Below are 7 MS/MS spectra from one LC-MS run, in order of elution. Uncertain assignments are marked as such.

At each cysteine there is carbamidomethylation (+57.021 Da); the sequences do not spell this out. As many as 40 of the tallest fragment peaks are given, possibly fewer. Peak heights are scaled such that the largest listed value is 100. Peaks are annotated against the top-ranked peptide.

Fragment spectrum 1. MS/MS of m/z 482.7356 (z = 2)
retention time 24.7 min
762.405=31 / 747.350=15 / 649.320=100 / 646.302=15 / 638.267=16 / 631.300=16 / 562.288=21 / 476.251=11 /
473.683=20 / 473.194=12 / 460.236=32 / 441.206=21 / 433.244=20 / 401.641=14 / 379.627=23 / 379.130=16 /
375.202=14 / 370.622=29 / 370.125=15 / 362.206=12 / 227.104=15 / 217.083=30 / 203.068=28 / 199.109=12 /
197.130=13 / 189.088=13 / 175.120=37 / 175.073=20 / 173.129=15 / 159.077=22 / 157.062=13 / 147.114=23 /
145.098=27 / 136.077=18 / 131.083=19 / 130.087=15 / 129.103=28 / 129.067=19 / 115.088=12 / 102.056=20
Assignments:
m/z 147.114: y1
m/z 362.206: y3
m/z 433.244: y4
m/z 562.288: y5
m/z 649.320: y6
m/z 762.405: y7
m/z 203.068: b2
m/z 129.103: y1-18
m/z 130.087: y1-17
m/z 175.073: a2
m/z 102.056: E immonium
Best candidate: N(deam)SLSEANTK - 99%
Share of listed intensity explained: 37%
Stretches of unproven order: N1-S2, N7-T8

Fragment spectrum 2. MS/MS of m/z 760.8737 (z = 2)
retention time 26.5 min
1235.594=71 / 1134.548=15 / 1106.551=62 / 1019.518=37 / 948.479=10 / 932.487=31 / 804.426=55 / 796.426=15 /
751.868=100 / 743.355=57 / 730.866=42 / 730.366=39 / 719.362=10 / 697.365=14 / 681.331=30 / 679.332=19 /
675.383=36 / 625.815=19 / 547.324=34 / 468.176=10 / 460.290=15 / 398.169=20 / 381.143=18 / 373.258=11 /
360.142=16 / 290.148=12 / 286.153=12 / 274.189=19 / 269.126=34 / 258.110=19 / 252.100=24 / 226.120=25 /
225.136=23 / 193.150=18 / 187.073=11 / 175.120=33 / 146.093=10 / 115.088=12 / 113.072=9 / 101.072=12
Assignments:
m/z 175.120: y1
m/z 274.189: y2
m/z 373.258: y3
m/z 460.290: y4
m/z 547.324: y5
m/z 675.383: y6
m/z 804.426: y7
m/z 932.487: y8
m/z 1019.518: y9
m/z 1106.551: y10
m/z 1235.594: y11
m/z 286.153: b2
m/z 269.126: b2-17
m/z 398.169: b3-17
m/z 751.868: p-18^2+
m/z 258.110: internal QE
m/z 101.072: Q immonium
Best candidate: Q(deam)RESSQEQSSVVR - 60%; QR(cit)ESSQEQSSVVR - 35%
The site of the modification is ambiguous.
Source protein: Kallikrein-6 (KLK6, Q92876)
Organism: Homo sapiens

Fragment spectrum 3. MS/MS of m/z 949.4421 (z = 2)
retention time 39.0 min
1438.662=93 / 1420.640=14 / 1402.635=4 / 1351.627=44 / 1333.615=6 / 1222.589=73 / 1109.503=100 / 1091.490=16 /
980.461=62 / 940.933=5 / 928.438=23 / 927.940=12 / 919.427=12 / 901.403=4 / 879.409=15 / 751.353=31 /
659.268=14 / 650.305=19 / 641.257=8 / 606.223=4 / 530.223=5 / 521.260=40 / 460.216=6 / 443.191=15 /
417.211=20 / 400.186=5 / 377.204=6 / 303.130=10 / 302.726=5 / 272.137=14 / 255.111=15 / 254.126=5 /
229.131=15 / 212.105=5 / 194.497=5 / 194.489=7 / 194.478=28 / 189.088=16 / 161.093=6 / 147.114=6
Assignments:
m/z 147.114: y1
m/z 377.204: y3
m/z 521.260: y5
m/z 650.305: y6
m/z 751.353: y7
m/z 879.409: y8
m/z 980.461: y9
m/z 1109.503: y10
m/z 1222.589: y11
m/z 1351.627: y12
m/z 1438.662: y13
m/z 189.088: b2
m/z 303.130: b3
m/z 460.216: b4
m/z 1091.490: y10-18
m/z 1333.615: y12-18
m/z 1420.640: y13-18
m/z 443.191: b4-17
m/z 530.223: b5-17
m/z 659.268: b6-17
m/z 901.403: b8-17
m/z 161.093: a2
m/z 940.933: p-17^2+
m/z 272.137: internal NR(cit)
Best candidate: TSNR(cit)SEIETQTEGSTEK - 99%
Share of listed intensity explained: 78%
Source protein: Optineurin (OPTN, Q96CV9)
Organism: Homo sapiens
Stretches of unproven order: T1-S2, G13-S14, T15-E16

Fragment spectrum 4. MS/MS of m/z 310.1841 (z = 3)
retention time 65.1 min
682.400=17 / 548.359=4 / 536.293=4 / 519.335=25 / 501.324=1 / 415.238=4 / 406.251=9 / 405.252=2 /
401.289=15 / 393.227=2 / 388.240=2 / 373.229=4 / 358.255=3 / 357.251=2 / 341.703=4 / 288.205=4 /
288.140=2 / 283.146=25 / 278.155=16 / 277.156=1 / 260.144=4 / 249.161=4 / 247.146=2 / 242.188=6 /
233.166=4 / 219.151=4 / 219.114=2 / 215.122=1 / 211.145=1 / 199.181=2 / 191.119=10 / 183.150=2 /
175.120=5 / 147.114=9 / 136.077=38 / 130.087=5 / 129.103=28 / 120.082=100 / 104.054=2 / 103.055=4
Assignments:
m/z 147.114: y1
m/z 278.155: y2
m/z 406.251: y3
m/z 519.335: y4
m/z 682.400: y5
m/z 341.703: y5^2+
m/z 415.238: y6^2+
m/z 247.146: b2
m/z 129.103: y1-18
m/z 130.087: y1-17
m/z 260.144: y2-18
m/z 388.240: y3-18
m/z 501.324: y4-18
m/z 219.151: a2
m/z 242.188: internal LK
m/z 249.161: internal YL-28
m/z 277.156: internal YL
m/z 373.229: internal LKM
m/z 405.252: internal YLK
m/z 536.293: internal YLKM
m/z 104.054: M immonium
m/z 120.082: F immonium
m/z 136.077: Y immonium
Best candidate: VFYLKMK - 99%
Share of listed intensity explained: 77%
Stretches of unproven order: none

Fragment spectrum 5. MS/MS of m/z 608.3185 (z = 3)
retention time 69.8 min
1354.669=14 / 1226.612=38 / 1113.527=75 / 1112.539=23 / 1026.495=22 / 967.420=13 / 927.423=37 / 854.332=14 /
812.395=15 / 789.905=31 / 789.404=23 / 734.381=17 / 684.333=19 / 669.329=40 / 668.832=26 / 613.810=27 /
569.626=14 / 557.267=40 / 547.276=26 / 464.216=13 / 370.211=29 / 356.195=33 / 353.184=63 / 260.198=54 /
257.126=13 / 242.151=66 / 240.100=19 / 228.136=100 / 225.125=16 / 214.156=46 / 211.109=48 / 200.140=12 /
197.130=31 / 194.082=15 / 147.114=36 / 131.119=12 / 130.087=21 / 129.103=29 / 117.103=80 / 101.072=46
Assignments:
m/z 147.114: y1
m/z 260.198: y2
m/z 547.276: y5
m/z 684.333: y6
m/z 812.395: y7
m/z 927.423: y8
m/z 464.216: y8^2+
m/z 1026.495: y9
m/z 1113.527: y10
m/z 557.267: y10^2+
m/z 1226.612: y11
m/z 613.810: y11^2+
m/z 1354.669: y12
m/z 734.381: y13^2+
m/z 228.136: b2
m/z 356.195: b3
m/z 129.103: y1-18
m/z 130.087: y1-17
m/z 668.832: y12-18^2+
m/z 669.329: y12-17^2+
m/z 789.404: y14-18^2+
m/z 789.905: y14-17^2+
m/z 211.109: b2-17
m/z 200.140: a2
m/z 214.156: internal QL-28
m/z 242.151: internal QL
m/z 257.126: internal QQ
m/z 370.211: internal QQL
m/z 101.072: Q immonium
Best candidate: VQQLQISVDQHGDN(deam)LK - 99%
Share of listed intensity explained: 77%
Source protein: Keratin, type II cytoskeletal 4 (KRT4, P19013)
Organism: Homo sapiens
Stretches of unproven order: V1-Q2, G12-N14

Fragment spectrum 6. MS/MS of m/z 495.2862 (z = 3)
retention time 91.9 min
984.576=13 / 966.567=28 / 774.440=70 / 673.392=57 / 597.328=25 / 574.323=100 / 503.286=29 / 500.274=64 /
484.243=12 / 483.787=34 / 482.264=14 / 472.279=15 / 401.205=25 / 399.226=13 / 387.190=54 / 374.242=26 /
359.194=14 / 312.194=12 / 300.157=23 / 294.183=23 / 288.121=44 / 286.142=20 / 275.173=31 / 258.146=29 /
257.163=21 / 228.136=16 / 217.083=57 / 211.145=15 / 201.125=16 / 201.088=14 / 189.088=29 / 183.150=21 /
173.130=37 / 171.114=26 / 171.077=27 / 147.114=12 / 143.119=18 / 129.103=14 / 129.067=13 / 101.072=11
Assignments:
m/z 147.114: y1
m/z 275.173: y2
m/z 374.242: y3
m/z 503.286: y4
m/z 574.323: y5
m/z 673.392: y6
m/z 774.440: y7
m/z 984.576: y9
m/z 217.083: b2
m/z 288.121: b3
m/z 387.190: b4
m/z 500.274: b5
m/z 597.328: b6
m/z 129.103: y1-18
m/z 257.163: y2-18
m/z 258.146: y2-17
m/z 966.567: y9-18
m/z 483.787: y9-18^2+
m/z 482.264: b5-18
m/z 189.088: a2
m/z 359.194: a4
m/z 472.279: a5
m/z 143.119: internal AV-28
m/z 171.114: internal AV
m/z 173.130: internal TV-28
m/z 183.150: internal LP-28
m/z 201.088: internal AE
m/z 201.125: internal TV
m/z 211.145: internal LP
m/z 228.136: internal VQ
m/z 286.142: internal DAV
m/z 294.183: internal PLT-18
m/z 300.157: internal VAE
m/z 312.194: internal PLT
m/z 399.226: internal DAVL
m/z 401.205: internal TVAE
m/z 101.072: Q immonium
Best candidate: TDAVLPLTVAEVQK - 99%
Share of listed intensity explained: 95%
Source protein: Mesothelin (MSLN, Q13421)
Organism: Homo sapiens
Stretches of unproven order: T1-D2

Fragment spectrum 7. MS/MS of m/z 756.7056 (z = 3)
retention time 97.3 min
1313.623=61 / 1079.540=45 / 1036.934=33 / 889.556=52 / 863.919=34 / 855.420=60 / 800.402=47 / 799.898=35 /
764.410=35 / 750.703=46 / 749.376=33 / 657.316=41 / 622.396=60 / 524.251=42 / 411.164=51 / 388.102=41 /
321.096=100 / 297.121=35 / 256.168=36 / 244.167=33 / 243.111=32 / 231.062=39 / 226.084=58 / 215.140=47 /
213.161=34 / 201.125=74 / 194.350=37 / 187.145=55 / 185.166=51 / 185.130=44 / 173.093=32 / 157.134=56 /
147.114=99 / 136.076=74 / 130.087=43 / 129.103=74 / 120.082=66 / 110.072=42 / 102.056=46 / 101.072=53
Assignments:
m/z 147.114: y1
m/z 1313.623: y12
m/z 657.316: y12^2+
m/z 749.376: y14^2+
m/z 799.898: y15^2+
m/z 243.111: b2
m/z 129.103: y1-18
m/z 130.087: y1-17
m/z 855.420: y16-17^2+
m/z 226.084: b2-17
m/z 297.121: b3-17
m/z 411.164: b4-18
m/z 524.251: b5-18
m/z 101.072: a1
m/z 750.703: p-18^3+
m/z 256.168: internal AIA
m/z 102.056: E immonium
m/z 110.072: H immonium
m/z 800.402: y15^2+ isotope
Best candidate: QNAN(deam)LQTAIAEAEQHGEMALK - 60%; Q(deam)NANLQTAIAEAEQHGEMALK - 15%; QNANLQ(deam)TAIAEAEQHGEMALK - 10%
The site of the modification is ambiguous.
Source protein: Keratin, type II cytoskeletal 3 (KRT3, P12035)
Organism: Homo sapiens

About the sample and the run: The sample is from Homo sapiens. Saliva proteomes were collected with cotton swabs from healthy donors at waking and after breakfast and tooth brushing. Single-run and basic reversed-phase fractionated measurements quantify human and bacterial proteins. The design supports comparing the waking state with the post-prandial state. Sample conditions: material: saliva; clinical group: healthy; fraction: 5. The proteins were cleaved with trypsin. Peptide fragmentation: HCD.